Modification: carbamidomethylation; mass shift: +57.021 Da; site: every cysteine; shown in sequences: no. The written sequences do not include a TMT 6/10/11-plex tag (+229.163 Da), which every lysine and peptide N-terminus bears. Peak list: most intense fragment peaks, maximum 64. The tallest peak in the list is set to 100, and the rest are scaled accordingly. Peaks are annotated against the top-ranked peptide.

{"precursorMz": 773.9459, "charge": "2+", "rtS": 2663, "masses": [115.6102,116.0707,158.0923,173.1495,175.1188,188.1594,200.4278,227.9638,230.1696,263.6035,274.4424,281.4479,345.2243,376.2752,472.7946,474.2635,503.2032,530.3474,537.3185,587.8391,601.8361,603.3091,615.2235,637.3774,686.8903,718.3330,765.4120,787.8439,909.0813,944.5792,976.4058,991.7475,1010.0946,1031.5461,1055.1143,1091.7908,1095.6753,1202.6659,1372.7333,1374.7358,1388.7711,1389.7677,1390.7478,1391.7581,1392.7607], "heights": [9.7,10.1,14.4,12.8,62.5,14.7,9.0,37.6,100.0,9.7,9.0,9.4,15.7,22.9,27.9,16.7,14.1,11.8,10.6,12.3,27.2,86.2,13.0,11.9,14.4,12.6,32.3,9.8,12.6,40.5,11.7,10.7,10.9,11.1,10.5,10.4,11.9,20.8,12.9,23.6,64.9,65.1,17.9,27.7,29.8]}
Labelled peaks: 175.1188 = y1 +R, 345.2243 = y3 +VA, 474.2635 = y4 +E, 603.3091 = y5 +E, 718.3330 = y6 +D, 944.5792 = b4, 472.7946 = b4^2, 537.3185 = b5^2 +E, 1202.6659 = b6 +E, 601.8361 = b6^2, 686.8903 = b8^2 +VA, 158.0923 = y1-NH3, 230.1696 = whole tag
Peptide call: EKIDEEVAR
Posterior probability: 0.98
PTMs: only the fixed ones
Formula: C61[13C]8H117N15[15N]2O22
Precursor error: +0.3 ppm
Explained intensity: 44%
Bonds covered: 5 of 8
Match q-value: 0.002
Protein: histidine--tRNA ligase (HisRS, Q9VWT1)
Species: Drosophila melanogaster
Neutral mass: 1545.877 Da

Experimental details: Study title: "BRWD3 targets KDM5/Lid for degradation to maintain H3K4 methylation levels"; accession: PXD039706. The biological source of the sample is Drosophila melanogaster. Sample conditions: material: embryos; time: 18-24 h after egg laying; extract: anti-HA immunoprecipitation; mixed conditions: BRWD3-HA IP and Oregon-R control IP, 3 replicates each. The proteins had been digested by trypsin. Spectra were acquired by HCD fragmentation; the instrument was Orbitrap Fusion.